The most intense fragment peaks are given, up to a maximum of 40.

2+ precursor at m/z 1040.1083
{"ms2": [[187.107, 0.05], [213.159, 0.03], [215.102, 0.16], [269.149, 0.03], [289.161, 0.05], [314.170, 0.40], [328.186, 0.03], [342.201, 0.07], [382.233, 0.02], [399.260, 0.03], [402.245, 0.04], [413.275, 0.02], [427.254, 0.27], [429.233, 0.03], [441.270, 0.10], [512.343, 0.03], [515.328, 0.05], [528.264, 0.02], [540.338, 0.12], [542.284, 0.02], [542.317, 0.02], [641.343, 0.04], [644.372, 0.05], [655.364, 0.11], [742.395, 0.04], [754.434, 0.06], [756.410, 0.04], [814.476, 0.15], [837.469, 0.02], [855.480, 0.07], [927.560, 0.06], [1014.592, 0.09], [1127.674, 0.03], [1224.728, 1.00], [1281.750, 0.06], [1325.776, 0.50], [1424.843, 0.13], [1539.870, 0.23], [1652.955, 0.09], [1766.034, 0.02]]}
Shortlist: {"DVVLLDVTPLSLGIEILGGR": "99%"}
Mods: none; Mass error: +1.6 ppm; Bonds covered: 15 of 19; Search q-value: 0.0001
What each peak is:
  187.11 a2
  213.16 internal-VL
  215.10 b2
  289.16 y3
  314.17 b3
  328.19 internal-LDV
  342.20 internal-LLD
  399.26 a4
  402.25 y4
  427.25 b4
  429.23 internal-LDVT
  441.27 internal-VLLD
  512.34 a5
  515.33 y5
  540.34 b5
  644.37 y6
  655.36 b6
  754.43 b7
  814.48 y8
  837.47 b8-H2O
  855.48 b8
  927.56 y9
  1014.59 y10
  1127.67 y11
  1224.73 y12
  1325.78 y13
  1424.84 y14
  1539.87 y15
  1652.96 y16
  1766.03 y17

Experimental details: Organism: Staphylococcus aureus. Conditions of this sample: extract: insoluble protein fraction, trypsin digest. Digestion was done with trypsin. Instrument used: Q Exactive.